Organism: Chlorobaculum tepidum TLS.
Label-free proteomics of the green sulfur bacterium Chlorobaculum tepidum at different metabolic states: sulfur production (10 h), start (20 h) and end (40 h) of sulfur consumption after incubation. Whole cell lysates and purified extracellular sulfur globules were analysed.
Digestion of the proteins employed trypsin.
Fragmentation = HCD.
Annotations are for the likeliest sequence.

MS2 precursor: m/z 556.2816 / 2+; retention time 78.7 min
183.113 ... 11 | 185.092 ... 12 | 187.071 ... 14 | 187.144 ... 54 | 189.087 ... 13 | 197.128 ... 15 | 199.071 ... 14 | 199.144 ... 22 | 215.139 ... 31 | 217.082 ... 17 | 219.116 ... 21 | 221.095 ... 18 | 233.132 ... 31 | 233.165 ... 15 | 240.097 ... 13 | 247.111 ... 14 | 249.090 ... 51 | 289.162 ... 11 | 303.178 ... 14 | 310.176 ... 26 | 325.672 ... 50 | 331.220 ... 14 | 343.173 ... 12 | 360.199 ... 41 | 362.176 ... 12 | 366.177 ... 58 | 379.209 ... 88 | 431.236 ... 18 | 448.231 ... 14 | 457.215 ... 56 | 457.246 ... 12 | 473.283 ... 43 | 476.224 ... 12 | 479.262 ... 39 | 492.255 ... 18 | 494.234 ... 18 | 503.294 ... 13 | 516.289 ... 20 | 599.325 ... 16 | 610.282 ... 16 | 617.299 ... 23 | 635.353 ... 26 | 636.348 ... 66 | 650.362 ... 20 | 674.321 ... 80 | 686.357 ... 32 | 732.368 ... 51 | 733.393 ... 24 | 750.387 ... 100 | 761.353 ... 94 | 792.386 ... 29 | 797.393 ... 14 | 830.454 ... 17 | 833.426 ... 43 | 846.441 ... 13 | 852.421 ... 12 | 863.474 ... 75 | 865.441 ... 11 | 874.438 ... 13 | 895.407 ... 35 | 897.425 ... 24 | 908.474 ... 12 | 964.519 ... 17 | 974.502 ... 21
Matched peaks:
| m/z | ion |
|---|---|
| 289.162 | y2 |
| 360.199 | y3 |
| 473.283 | y4 |
| 636.348 | y5 |
| 750.387 | y6 |
| 863.474 | y7 |
| 964.519 | y8 |
| 249.090 | b2 |
| 362.176 | b3 |
| 343.173 | y3-NH3 |
| 846.441 | y7-NH3 |
| 185.092 | b2-CH4SO |
| 221.095 | a2 |
Best hit: M[Oxidation]TLNYLANR (prob. 99%)
Modifications: oxidation on M1; Monoisotopic mass: 1110.5492 Da; Backbone bonds with an ion: 7 of 8; Organism: Chlorobaculum tepidum; Observed mass: 1110.549 Da; Residues whose order the peaks leave open: N8-R9